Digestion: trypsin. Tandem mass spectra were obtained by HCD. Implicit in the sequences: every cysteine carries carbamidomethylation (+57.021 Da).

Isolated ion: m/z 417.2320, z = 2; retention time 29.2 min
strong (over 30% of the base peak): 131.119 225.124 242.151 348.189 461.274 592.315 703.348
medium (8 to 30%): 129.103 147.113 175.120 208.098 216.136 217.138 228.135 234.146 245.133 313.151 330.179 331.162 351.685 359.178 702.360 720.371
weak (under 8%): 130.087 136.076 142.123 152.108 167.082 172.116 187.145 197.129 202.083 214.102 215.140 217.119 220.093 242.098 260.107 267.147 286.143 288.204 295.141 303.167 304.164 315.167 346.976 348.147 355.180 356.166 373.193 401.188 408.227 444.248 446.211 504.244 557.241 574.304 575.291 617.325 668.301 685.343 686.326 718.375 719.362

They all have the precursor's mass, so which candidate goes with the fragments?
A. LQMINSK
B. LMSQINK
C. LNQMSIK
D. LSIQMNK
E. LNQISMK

Option A: LQMINSK.

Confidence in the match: very high
Matched peaks:
* 129.103 = y1-H2O
* 130.087 = y1-NH3
* 147.113 = y1
* 202.083 = int(NS)
* 216.136 = y2-H2O
* 217.119 = y2-NH3
* 217.138 = int(MI-CO)
* 225.124 = b2-NH3
* 228.135 = int(IN)
* 234.146 = y2
* 242.151 = b2
* 245.133 = int(MI)
* 260.107 = int(QM)
* 315.167 = int(INS)
* 330.179 = y3-H2O
* 331.162 = y3-NH3
* 348.189 = y3
* 351.685 = y6-H2O 2+
* 355.180 = b3-H2O
* 356.166 = b3-NH3
* 359.178 = int(MIN)
* 373.193 = b3
* 408.227 = p-H2O 2+
* 444.248 = y4-NH3
* 446.211 = int(MINS)
* 461.274 = y4
* 574.304 = y5-H2O
* 575.291 = y5-NH3
* 592.315 = y5
* 702.360 = y6-H2O
* 703.348 = y6-NH3
* 720.371 = y6